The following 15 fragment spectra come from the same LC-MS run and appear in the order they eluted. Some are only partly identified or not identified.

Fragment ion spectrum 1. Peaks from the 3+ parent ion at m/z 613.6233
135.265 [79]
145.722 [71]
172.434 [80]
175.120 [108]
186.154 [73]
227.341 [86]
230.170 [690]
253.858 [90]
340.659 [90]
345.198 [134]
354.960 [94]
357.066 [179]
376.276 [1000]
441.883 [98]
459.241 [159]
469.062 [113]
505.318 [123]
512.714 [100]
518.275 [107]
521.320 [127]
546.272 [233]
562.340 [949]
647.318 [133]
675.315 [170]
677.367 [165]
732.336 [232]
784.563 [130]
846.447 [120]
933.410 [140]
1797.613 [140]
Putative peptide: (+229.16)-DGGSEGSGGNNDGEK(+229.16) picked at isotope +1 (almost certain, 98%)
Calculated mass: 1836.8492 Da
Organism: Homo sapiens
Observed mass: 1837.848 Da (M+1 peak)
Order not fixed by the main ion series: S7-G9
Fragment annotation: y1 376.276, y2 505.318, y3 562.340, y4 677.367, b1 345.198, b3 459.241, b4 546.272, b5 675.315, b6 732.336, b9 933.410, a4 518.275, a5 647.318, tag ion 230.170

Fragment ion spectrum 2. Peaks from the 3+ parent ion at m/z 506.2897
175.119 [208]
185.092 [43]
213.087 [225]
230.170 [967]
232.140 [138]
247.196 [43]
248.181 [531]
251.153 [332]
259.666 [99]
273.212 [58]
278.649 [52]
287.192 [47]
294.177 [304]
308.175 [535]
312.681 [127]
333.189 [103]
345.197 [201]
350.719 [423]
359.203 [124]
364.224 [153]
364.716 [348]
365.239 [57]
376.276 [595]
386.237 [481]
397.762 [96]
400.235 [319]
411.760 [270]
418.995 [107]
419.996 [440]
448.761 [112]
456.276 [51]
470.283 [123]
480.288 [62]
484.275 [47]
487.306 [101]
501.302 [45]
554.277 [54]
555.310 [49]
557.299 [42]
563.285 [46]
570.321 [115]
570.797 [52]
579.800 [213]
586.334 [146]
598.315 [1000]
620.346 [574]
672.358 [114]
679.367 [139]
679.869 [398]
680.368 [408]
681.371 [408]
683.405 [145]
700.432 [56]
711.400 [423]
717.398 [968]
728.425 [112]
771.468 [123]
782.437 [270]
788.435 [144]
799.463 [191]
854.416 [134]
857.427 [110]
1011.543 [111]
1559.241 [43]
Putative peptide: (+229.16)-DRNLAPDEK(+229.16) picked at isotope +1 (almost certain, 99%)
Calculated mass: 1514.8459 Da
Organism: Homo sapiens
Observed mass: 1515.847 Da (M+1 peak)
Order not fixed by the main ion series: none
Fragment annotation: y1 376.276, y3 620.346, y4 717.398, y4^2 359.203, y5 788.435, y8^2 586.334, b1 345.197, b2 501.302, b2^2 251.153, b3^2 308.175, b4 728.425, b4^2 364.716, b5 799.463, b5^2 400.235, b6^2 448.761, b7 1011.543, b8^2 570.797, y2-H2O 487.306, b2-NH3 484.275, b3-NH3 598.315, b4-NH3 711.400, b5-NH3 782.437, a4 700.432, a5 771.468, int PD-CO 185.092, int PD 213.087, tag ion 230.170

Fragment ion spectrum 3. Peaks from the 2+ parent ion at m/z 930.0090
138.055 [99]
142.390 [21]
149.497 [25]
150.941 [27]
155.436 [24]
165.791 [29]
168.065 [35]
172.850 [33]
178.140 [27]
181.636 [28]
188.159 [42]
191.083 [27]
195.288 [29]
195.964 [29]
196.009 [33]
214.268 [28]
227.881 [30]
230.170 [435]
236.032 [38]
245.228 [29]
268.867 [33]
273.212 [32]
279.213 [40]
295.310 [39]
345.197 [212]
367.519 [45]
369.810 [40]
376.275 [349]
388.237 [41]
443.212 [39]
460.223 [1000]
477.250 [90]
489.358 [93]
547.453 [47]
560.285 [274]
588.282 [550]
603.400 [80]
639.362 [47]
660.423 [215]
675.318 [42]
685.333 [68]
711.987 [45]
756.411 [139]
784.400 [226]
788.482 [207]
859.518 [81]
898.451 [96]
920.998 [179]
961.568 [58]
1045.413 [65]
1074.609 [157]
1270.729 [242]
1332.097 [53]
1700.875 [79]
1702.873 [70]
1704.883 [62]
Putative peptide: (+229.16)-DDQPVNTAQGNLK(+229.16) picked at isotope +1 (almost certain, 99%)
Calculated mass: 1856.9998 Da
Organism: Homo sapiens
Observed mass: 1858.003 Da (M+1 peak)
Order not fixed by the main ion series: none
Fragment annotation: y1 376.275, y2 489.358, y3 603.400, y4 660.423, y5 788.482, y6 859.518, y8 1074.609, y10 1270.729, b1 345.197, b2 460.223, b3 588.282, b4 685.333, b5 784.400, b6 898.451, a3 560.285, a5 756.411, prec-NH3^2 920.998, tag ion 230.170

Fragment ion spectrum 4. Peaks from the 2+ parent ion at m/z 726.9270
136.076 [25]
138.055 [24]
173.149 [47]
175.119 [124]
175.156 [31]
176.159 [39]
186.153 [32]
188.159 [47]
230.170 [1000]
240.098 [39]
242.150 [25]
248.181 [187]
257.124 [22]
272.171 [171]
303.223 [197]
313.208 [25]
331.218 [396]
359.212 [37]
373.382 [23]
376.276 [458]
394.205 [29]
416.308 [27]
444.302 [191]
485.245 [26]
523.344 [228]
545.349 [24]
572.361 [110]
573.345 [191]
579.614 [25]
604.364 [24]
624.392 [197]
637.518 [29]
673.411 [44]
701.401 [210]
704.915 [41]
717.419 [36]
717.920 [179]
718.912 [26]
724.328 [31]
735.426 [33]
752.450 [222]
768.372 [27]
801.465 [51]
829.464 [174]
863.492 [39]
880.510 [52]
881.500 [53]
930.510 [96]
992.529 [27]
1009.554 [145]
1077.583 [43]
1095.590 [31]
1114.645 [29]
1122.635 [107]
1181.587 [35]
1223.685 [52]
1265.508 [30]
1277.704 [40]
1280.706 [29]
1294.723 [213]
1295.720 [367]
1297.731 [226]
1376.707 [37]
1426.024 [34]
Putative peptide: (+229.16)-TLQQ(+0.98)QTFK(+229.16) (about even, 60%); or (+229.16)-TLQ(+0.98)QQTFK(+229.16) (about even, 40%)
Observed mass: 1451.839 Da
Fragment annotation for the leading candidate: y1 376.276, y2 523.344, y3 624.392, y4 752.450, y5 881.500, y6 1009.554, y7 1122.635, b1 331.218, b2 444.302, b3 572.361, b4 701.401, b5 829.464, b6 930.510, b7 1077.583, y4-NH3 735.426, y6-NH3 992.529, a1 303.223, a2 416.308, a4 673.411, a5 801.465, prec-H2O^2 717.920, int LQ 242.150, tag ion 230.170

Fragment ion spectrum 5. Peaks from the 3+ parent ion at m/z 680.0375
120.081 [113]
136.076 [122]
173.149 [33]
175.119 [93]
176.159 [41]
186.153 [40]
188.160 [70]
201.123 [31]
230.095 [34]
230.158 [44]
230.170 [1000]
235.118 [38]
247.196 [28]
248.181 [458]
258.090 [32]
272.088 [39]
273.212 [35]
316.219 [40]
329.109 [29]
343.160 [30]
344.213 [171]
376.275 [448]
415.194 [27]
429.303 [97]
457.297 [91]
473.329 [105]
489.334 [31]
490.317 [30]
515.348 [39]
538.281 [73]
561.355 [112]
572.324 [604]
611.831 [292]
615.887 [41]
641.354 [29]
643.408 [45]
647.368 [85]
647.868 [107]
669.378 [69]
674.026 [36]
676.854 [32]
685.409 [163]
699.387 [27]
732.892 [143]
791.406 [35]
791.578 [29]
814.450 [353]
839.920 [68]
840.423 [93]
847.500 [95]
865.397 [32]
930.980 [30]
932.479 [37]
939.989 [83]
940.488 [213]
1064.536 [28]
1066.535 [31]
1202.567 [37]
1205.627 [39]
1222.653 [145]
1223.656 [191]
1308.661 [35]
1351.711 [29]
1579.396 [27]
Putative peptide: (+229.16)-NLDLEPC(+57.02)TGFQRK(+229.16) picked at isotope +2 (almost certain, 99%)
Calculated mass: 2035.0926 Da
Organism: Homo sapiens
Observed mass: 2037.091 Da (M+2 peak)
Order not fixed by the main ion series: P6-R12
Fragment annotation: y1 376.275, y8 1222.653, y8^2 611.831, y10^2 732.892, b1 344.213, b2 457.297, b3 572.324, b4 685.409, b5 814.450, y2-NH3 515.348, y3-NH3 643.408, y5-NH3 847.500, y8-NH3 1205.627, a1 316.219, a2 429.303, int PC(+57.02)-CO 230.095, int PC(+57.02) 258.090, Imm-F 120.081, tag ion 230.170, y8 isotope 1223.656

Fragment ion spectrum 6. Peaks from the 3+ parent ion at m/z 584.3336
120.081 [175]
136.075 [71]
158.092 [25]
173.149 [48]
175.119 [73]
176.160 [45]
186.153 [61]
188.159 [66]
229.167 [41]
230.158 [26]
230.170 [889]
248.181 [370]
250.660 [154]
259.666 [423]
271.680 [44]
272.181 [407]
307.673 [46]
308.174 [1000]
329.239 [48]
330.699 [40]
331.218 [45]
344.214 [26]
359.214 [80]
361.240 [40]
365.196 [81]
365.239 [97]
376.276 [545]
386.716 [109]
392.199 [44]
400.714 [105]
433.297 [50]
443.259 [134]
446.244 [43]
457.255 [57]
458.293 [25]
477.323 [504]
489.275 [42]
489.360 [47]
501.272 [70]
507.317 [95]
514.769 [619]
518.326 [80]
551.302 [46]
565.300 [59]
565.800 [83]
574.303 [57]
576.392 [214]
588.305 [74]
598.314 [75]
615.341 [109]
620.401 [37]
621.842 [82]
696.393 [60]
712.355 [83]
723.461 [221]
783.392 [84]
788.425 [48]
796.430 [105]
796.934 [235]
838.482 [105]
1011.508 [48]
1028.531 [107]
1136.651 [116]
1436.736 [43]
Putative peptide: (+229.16)-NRN(+0.98)NALDFVTK(+229.16) (almost certain, 99%)
Calculated mass: 1749.9779 Da
Organism: Homo sapiens
Observed mass: 1749.979 Da
Order not fixed by the main ion series: none
Fragment annotation: y1 376.276, y2 477.323, y3 576.392, y4 723.461, y5 838.482, y8 1136.651, b1 344.214, b2^2 250.660, b3 615.341, b3^2 308.174, b4^2 365.196, b5^2 400.714, b6^2 457.255, b7 1028.531, b7^2 514.769, b8^2 588.305, y2-H2O^2 230.158, b3-NH3 598.314, b4-NH3 712.355, b5-NH3 783.392, b5-NH3^2 392.199, b7-NH3 1011.508, Imm-F 120.081, tag ion 230.170

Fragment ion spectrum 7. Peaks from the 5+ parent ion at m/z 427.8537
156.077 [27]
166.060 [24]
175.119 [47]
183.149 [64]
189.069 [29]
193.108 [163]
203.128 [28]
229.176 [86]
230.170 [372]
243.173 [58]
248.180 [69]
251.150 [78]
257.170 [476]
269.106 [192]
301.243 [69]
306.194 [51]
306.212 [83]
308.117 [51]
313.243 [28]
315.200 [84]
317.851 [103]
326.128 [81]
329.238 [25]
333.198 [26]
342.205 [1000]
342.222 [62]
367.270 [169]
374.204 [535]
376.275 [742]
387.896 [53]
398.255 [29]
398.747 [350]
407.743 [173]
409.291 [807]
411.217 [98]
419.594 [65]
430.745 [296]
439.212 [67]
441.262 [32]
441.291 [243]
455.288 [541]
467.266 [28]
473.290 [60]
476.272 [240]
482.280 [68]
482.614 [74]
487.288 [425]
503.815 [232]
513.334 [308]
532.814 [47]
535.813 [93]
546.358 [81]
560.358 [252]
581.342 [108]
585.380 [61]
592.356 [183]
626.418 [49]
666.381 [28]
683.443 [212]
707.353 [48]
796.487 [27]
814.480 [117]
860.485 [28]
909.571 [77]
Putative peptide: (+229.16)-VRM(+15.99)DLLPLHMGLHK(+229.16) picked at isotope +1 (almost certain, 99%)
Calculated mass: 2133.2321 Da
Organism: Homo sapiens
Observed mass: 2134.232 Da (M+1 peak)
Order not fixed by the main ion series: M3-D4
Fragment annotation: y1 376.275, y2 513.334, y2^2 257.170, y3 626.418, y4 683.443, y4^2 342.222, y5 814.480, y5^2 407.743, y6^2 476.272, y6^3 317.851, y7^2 532.814, y8^2 581.342, y8^3 387.896, b1 329.238, b2^2 243.173, b4^2 374.204, b5 860.485, b5^2 430.745, b6^2 487.288, b7^2 535.813, b8^2 592.356, b5-CH4SO 796.487, b6-CH4SO 909.571, a1 301.243, int MG 189.069, int LH 251.150, int HM 269.106, int HMG 326.128, int LHMG 439.212, tag ion 230.170

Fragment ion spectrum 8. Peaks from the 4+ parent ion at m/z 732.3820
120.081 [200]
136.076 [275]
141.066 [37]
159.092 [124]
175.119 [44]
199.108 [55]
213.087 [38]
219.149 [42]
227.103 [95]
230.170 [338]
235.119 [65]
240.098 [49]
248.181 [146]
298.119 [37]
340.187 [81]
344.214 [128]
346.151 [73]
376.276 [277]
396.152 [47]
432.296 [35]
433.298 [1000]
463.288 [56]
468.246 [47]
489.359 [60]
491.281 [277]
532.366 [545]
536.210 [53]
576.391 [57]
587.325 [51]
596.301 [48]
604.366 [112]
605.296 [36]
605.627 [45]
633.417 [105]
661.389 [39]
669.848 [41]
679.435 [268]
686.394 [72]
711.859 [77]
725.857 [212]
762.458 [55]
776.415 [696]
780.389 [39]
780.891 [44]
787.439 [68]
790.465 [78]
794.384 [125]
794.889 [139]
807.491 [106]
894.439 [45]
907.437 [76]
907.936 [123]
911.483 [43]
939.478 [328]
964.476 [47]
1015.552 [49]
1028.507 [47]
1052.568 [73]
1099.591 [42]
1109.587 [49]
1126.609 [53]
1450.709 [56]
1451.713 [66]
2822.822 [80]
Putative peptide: (+229.16)-NFIGDYIGM(+15.99)EEHPELQQFVGK(+229.16) picked at isotope +1 (more likely than not, 75%); or (+229.16)-NFIGDYIGMEEHP(+15.99)ELQQFVGK(+229.16) picked at isotope +1 (less likely, 15%)
Organism: Homo sapiens
Observed mass: 2925.499 Da (M+1 peak)
Fragment annotation for the leading candidate: y1 376.276, y2 433.298, y3 532.366, y4 679.435, y5 807.491, b1 344.214, b2 491.281, b3 604.366, b4 661.389, b5 776.415, b6 939.478, b7 1052.568, b8 1109.587, y5-NH3 790.465, b11-CH4SO 1450.709, a2 463.288, a6 911.483, int PE-CO 199.108, int PE 227.103, int HP 235.119, int PEL 340.187, int EEH 396.152, int PELQ 468.246, int PELQQ 596.301, Imm-F 120.081, Imm-Y 136.076, tag ion 230.170, b11-CH4SO isotope 1451.713

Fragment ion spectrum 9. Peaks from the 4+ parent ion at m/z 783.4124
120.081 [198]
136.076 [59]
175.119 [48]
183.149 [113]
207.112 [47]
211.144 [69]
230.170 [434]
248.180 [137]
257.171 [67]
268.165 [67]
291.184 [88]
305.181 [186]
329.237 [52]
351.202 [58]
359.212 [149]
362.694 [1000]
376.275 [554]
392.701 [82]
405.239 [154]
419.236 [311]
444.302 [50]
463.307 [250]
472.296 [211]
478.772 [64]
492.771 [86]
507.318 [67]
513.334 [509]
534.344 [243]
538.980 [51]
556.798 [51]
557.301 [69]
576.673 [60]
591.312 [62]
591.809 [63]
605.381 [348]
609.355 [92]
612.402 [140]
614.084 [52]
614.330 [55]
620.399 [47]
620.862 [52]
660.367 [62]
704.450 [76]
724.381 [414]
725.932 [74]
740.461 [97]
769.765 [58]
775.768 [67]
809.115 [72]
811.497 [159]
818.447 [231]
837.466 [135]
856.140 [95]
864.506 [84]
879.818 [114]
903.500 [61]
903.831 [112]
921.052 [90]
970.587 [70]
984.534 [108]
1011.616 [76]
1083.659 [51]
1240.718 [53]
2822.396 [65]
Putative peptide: (+229.16)-EIHDLFQSFDDTPLGTASLAQVHK(+229.16) picked at isotope +3 (about even, 60%); or (+229.16)-EIHDLFQ(+0.98)SFDDTPLGTASLAQVHK(+229.16) picked at isotope +2 (less likely, 25%)
Organism: Homo sapiens
Observed mass: 3129.620 Da (M+3 peak)
Fragment annotation for the leading candidate: y1 376.275, y2 513.334, y2^2 257.171, y3 612.402, y4 740.461, y5 811.497, y7 1011.616, y10 1240.718, y10^2 620.862, y12^2 725.932, b1 359.212, b2 472.296, b3 609.355, b3^2 305.181, b4 724.381, b4^2 362.694, b5 837.466, b5^2 419.236, b6 984.534, b6^2 492.771, b7^2 556.798, b8-H2O^2 591.312, a2 444.302, int PL-CO 183.149, int PL 211.144, int PLG 268.165, Imm-F 120.081, tag ion 230.170, b7^2 isotope 557.301, b8-H2O^2 isotope 591.809

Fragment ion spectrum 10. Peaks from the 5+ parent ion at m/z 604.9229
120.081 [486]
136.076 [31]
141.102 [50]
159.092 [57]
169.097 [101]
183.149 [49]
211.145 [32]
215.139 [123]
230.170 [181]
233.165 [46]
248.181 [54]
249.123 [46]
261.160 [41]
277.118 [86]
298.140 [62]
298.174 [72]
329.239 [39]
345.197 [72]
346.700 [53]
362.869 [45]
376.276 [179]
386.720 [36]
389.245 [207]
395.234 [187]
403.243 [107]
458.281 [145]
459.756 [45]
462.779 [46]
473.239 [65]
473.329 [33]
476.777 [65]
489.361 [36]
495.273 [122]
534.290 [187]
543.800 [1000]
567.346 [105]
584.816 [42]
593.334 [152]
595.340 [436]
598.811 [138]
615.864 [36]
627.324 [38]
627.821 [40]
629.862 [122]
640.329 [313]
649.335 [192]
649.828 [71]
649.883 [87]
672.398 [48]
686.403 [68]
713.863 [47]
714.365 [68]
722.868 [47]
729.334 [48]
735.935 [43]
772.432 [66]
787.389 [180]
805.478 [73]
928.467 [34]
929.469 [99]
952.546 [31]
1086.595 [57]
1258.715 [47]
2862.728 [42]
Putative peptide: (+229.16)-DLHPLFDETFEFLVPAEPC(+57.02)RK(+229.16) picked at isotope +2 (almost certain, 99%)
Calculated mass: 3017.5727 Da
Organism: Homo sapiens
Observed mass: 3019.578 Da (M+2 peak)
Order not fixed by the main ion series: P18-R20
Fragment annotation: y1 376.276, y4^2 395.234, y5^2 459.756, y6^2 495.273, y7 1086.595, y7^2 543.800, y7^3 362.869, y8^2 593.334, y9^2 649.883, b1 345.197, b2 458.281, b3 595.340, b3^2 298.174, b4^2 346.700, b5 805.478, b5^2 403.243, b6 952.546, b6^2 476.777, b7^2 534.290, b8^2 598.811, b9^2 649.335, b10^2 722.868, b11^2 787.389, y4-NH3 772.432, y4-NH3^2 386.720, y8-NH3^2 584.816, b9-H2O^2 640.329, b10-H2O^2 713.863, a3 567.346, int PA-CO 141.102, int PA 169.097, int PL-CO 183.149, int PL 211.145, int LF-CO 233.165, int TF 249.123, int LF 261.160, int FE 277.118, int PAE 298.140, int PLFD 473.239, Imm-F 120.081, tag ion 230.170, b10-H2O^2 isotope 714.365

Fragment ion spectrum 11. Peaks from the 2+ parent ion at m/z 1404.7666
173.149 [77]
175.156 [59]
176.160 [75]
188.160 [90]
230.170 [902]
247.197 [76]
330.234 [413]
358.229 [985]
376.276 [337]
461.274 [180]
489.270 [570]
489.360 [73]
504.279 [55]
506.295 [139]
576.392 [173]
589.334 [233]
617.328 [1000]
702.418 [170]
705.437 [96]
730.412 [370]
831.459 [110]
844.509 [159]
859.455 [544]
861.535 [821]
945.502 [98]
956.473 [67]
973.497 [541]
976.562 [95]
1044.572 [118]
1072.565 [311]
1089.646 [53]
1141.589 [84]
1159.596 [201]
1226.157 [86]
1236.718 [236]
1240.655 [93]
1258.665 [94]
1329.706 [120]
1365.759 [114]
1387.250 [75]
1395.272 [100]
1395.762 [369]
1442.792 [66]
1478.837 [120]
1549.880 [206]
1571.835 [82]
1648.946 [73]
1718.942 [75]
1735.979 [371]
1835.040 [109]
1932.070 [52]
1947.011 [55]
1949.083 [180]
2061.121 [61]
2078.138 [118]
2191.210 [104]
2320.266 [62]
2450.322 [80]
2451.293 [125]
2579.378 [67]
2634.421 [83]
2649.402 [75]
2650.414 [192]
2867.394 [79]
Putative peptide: (+229.16)-QMQLENVSVALEFLDRESIK(+229.16) picked at isotope +1 (almost certain, 99%)
Calculated mass: 2806.5305 Da
Observed mass: 2807.519 Da (M+1 peak)
Order not fixed by the main ion series: none
Fragment annotation: y1 376.276, y2 489.360, y3 576.392, y4 705.437, y5 861.535, y6 976.562, y7 1089.646, y8 1236.718, y9 1365.759, y10 1478.837, y11 1549.880, y12 1648.946, y13 1735.979, y14 1835.040, y15 1949.083, y16 2078.138, y17 2191.210, y19 2450.322, b1 358.229, b2 489.270, b3 617.328, b4 730.412, b5 859.455, b6 973.497, b7 1072.565, b8 1159.596, b9 1258.665, b10 1329.706, b11 1442.792, b12 1571.835, b15 1947.011, y5-NH3 844.509, y13-NH3 1718.942, y15-NH3 1932.070, y16-NH3 2061.121, b6-NH3 956.473, b8-H2O 1141.589, b9-H2O 1240.655, a1 330.234, a2 461.274, a3 589.334, a4 702.418, a5 831.459, a6 945.502, a7 1044.572, prec-H2O^2 1395.272, prec-NH3^2 1395.762, tag ion 230.170

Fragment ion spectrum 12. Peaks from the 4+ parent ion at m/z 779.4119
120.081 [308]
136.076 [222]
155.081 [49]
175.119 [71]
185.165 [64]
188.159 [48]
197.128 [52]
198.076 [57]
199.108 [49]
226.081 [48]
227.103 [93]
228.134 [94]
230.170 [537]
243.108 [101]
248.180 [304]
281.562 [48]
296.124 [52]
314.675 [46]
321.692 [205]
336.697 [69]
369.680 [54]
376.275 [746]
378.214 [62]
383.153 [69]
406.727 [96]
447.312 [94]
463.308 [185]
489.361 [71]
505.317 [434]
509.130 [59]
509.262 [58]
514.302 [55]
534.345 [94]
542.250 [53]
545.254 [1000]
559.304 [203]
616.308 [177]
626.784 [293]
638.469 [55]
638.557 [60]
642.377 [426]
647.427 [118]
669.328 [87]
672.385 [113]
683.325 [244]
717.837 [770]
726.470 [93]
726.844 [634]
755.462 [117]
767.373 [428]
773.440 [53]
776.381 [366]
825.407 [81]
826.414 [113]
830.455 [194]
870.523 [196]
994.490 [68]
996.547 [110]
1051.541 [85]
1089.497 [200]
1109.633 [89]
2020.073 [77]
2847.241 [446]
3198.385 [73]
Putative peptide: not identified
Observed mass: 3113.618 Da

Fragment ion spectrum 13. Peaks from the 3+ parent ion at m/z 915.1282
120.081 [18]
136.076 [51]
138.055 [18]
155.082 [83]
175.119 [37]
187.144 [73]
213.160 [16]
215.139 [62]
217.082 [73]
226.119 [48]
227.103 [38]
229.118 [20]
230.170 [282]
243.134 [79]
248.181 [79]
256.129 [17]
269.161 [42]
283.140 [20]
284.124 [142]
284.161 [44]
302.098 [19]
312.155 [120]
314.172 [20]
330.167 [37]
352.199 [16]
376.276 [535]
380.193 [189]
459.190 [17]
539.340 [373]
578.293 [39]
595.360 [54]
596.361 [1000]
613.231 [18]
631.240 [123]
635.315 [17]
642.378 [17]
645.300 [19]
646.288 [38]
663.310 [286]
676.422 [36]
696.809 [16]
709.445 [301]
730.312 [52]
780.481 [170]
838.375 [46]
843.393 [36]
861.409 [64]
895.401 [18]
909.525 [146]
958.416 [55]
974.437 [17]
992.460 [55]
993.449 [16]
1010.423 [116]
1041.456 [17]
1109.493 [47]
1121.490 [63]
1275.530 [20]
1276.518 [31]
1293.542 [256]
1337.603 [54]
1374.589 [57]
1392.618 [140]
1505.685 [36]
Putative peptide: GPEPGPQPTMEGDVLDTLEALGYK(+229.16) (almost certain, 99%)
Calculated mass: 2742.3625 Da
Organism: Homo sapiens
Observed mass: 2742.363 Da
Order not fixed by the main ion series: G1-P2, P4-Q7, P8-T9, G12-D13, D16-L18
Fragment annotation: y1 376.276, y2 539.340, y3 596.361, y4 709.445, y5 780.481, y6 909.525, b2 155.082, b3 284.124, b7 663.310, b9 861.409, b10 992.460, b11 1121.490, b13 1293.542, b14 1392.618, b15 1505.685, b7-H2O 645.300, b7-NH3 646.288, b9-H2O 843.393, b10-H2O 974.437, b13-H2O 1275.530, b13-NH3 1276.518, b14-H2O 1374.589, a3 256.129, a7 635.315, int TL-CO 187.144, int VL 213.160, int TL 215.139, int DT 217.082, int PQ 226.119, int PE 227.103, int LD 229.118, int LE 243.134, int GPQ 283.140, int EGD 302.098, int LDT-H2O 312.155, int LEA 314.172, int LDT 330.167, int PGPQ 380.193, int PTME 459.190, int PGPQPT 578.293, int PTMEGD 631.240, Imm-Y 136.076, tag ion 230.170

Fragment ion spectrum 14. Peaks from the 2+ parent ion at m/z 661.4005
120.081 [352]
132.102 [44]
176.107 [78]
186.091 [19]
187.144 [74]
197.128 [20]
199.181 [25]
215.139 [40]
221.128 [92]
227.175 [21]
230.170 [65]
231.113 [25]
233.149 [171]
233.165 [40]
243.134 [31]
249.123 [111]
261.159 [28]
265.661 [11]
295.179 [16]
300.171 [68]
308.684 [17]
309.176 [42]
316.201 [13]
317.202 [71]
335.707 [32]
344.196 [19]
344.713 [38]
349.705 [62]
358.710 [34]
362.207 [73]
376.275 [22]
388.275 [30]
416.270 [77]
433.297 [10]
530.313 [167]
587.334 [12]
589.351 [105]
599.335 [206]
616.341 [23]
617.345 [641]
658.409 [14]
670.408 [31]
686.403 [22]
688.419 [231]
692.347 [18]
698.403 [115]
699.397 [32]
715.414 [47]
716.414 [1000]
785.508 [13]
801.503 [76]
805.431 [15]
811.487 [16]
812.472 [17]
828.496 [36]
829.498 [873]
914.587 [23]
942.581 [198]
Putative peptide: (+229.16)-SVNSVLLFTI (almost certain, 99%)
Calculated mass: 1320.7856 Da
Organism: Homo sapiens
Observed mass: 1320.786 Da
Cleavage: one end was not made by the enzyme
Order not fixed by the main ion series: none
Fragment annotation: y1 132.102, y2 233.149, b1 317.202, b2 416.270, b3 530.313, b4 617.345, b5 716.414, b6 829.498, b7 942.581, y2-H2O 215.139, y3-H2O 362.207, b4-H2O 599.335, b5-H2O 698.403, b6-H2O 811.487, b6-NH3 812.472, a2 388.275, a4 589.351, a5 688.419, a6 801.503, a7 914.587, int LL-CO 199.181, int FT-CO 221.128, int LL 227.175, int FT-H2O 231.113, int LF-CO 233.165, int FT 249.123, int LF 261.159, Imm-F 120.081, tag ion 230.170

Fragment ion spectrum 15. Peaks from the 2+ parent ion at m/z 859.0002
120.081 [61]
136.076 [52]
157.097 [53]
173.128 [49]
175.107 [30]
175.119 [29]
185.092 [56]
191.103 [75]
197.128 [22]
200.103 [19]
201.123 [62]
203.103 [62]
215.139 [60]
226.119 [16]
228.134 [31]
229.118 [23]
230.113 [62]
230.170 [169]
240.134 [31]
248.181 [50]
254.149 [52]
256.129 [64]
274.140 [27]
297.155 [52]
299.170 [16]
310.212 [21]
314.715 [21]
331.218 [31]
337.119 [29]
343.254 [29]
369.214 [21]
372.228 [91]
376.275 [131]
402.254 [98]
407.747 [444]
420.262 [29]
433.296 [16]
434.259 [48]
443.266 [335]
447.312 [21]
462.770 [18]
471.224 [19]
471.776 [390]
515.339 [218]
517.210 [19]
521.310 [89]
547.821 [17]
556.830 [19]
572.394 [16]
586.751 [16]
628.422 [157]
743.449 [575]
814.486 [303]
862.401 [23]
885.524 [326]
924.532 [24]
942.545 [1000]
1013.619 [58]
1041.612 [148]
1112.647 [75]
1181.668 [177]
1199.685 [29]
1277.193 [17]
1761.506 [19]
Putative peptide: (+229.16)-TALLDAAGVASLLTTA (almost certain, 99%)
Calculated mass: 1715.9872 Da
Organism: Homo sapiens
Observed mass: 1715.986 Da
Cleavage: one end was not made by the enzyme
Order not fixed by the main ion series: L12-T14, T15-A16
Fragment annotation: y2 191.103, b1 331.218, b2 402.254, b3 515.339, b4 628.422, b5 743.449, b6 814.486, b7 885.524, b8 942.545, b9 1041.612, b10 1112.647, b11 1199.685, y3-H2O 274.140, b8-H2O 924.532, b11-H2O 1181.668, a9 1013.619, int GV 157.097, int SL-CO 173.128, int TT-CO 175.107, int TT-H2O 185.092, int LT-H2O 197.128, int AAG 200.103, int SL 201.123, int TT 203.103, int LT 215.139, int AGV 228.134, int LD 229.118, int AAGV 299.170, tag ion 230.170

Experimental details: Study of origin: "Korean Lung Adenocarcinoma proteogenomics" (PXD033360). Sampled organism(s): Homo sapiens. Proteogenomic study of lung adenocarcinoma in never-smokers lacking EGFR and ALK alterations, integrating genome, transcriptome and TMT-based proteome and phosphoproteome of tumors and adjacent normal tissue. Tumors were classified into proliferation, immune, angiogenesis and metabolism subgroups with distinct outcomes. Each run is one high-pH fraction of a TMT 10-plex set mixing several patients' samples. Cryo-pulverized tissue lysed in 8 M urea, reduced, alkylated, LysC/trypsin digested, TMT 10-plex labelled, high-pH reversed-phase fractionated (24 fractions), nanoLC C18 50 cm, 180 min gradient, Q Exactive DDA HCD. Conditions of this sample: material: lung tissue; clinical group: never-smoker lung adenocarcinoma without EGFR or ALK alteration; extract: tryptic peptides, high-pH reversed-phase fraction, global proteome; fraction: 22. The protease used was trypsin. The measurements used Q Exactive as the mass spectrometer and HCD for fragmentation.